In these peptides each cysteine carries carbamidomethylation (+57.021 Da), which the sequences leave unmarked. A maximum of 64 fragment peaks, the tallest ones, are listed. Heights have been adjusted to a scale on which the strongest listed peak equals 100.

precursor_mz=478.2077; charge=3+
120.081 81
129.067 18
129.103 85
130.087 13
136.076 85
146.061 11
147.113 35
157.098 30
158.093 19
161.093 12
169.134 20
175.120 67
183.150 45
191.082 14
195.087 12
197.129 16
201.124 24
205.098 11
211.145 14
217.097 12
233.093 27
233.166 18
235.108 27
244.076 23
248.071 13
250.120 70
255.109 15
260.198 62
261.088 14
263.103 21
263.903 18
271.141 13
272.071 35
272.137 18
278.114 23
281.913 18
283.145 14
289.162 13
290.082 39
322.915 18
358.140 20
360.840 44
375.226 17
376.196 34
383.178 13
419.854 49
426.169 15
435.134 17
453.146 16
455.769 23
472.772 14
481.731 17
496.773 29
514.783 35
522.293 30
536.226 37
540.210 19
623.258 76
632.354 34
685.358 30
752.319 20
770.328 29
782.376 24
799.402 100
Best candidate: ECYPLFSCSNR (0.99)
Modifications: only the fixed ones
Formula: C60H89N17O20S2
Monoisotopic mass: 1431.5911 Da
Precursor mass error: +7.1 ppm
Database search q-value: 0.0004
Protein match: DUF19 domain-containing protein (MGAL_10B086064, A0A8B6DBC4)
Position in protein: 44-54
Taxon: Mytilus galloprovincialis
Stretches of unproven order: E1-C2, P4-L5
Fragment matches:
imm(F): 120.081
imm(Y): 136.076
y1-NH3: 158.093
y1: 175.120
b2-H2O: 272.071
y2-NH3: 272.137
y2: 289.162
b2: 290.082
y3: 376.196
b3-H2O: 435.134
b3: 453.146
y8-H2O++: 481.731
y4: 536.226
y5: 623.258
y6-H2O: 752.319
y6: 770.328

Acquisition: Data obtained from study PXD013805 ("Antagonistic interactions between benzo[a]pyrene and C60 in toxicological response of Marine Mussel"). Sample origin: Mytilus galloprovincialis. Conditions of this sample: material: digestive gland. Proteolysis was carried out with trypsin. Acquisition instrument: LTQ Orbitrap Velos.